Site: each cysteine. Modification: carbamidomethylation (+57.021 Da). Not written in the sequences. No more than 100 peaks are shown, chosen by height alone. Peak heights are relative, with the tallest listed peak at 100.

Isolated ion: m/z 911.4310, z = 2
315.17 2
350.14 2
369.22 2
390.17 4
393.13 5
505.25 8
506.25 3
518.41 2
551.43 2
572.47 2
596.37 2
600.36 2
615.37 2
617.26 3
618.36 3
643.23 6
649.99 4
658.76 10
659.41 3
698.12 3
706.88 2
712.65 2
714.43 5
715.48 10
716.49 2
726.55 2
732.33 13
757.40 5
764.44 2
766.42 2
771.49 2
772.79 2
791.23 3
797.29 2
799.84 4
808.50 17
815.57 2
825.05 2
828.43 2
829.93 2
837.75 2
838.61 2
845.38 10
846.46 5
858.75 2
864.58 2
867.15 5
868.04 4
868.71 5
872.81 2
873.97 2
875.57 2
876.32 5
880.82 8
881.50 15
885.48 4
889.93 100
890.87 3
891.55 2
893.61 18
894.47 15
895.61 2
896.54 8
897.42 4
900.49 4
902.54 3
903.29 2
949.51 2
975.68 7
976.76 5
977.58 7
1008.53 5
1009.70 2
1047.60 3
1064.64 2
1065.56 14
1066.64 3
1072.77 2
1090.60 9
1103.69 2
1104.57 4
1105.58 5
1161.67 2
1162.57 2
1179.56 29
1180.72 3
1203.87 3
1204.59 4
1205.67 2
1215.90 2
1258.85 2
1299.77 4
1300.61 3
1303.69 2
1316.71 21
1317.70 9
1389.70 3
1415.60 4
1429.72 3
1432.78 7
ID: [Carbamyl]-YWLHNGYINIDNEK
Est. probability: 85%
Other possibilities: another sequence or form - 15%
Molecular formula: C83H116N22O25; Matched intensity: 40%; Neutral mass: 1820.847 Da; Order taken from the database: N12-K14
Peaks accounted for:
  390.17 y3
  393.13 b2
  505.25 y4
  600.36 y5-H2O
  615.37 a4
  618.36 y5
  643.23 b4
  658.76 y11++
  714.43 y6-H2O
  715.48 y12++ or y6-NH3
  732.33 y6
  757.40 b5
  808.50 y13++
  845.38 y7
  846.46 y7 M+1
  949.51 a7
  977.58 b7
  1008.53 y8
  1009.70 y8 M+1
  1047.60 y9-H2O
  1065.56 y9
  1066.64 y9 M+1
  1090.60 b8
  1162.57 y10-NH3
  1179.56 y10
  1180.72 y10 M+1
  1204.59 b9
  1205.67 b9 M+1
  1316.71 y11
  1415.60 b11-NH3
  1429.72 y12
  1432.78 b11

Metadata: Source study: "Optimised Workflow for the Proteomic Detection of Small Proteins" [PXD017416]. In terms of species, the sample is from Bacillus subtilis subsp. subtilis str. 168. The enzyme used for digestion was trypsin. These are CID spectra. The fragment scans are low resolution (about ±0.5 m/z).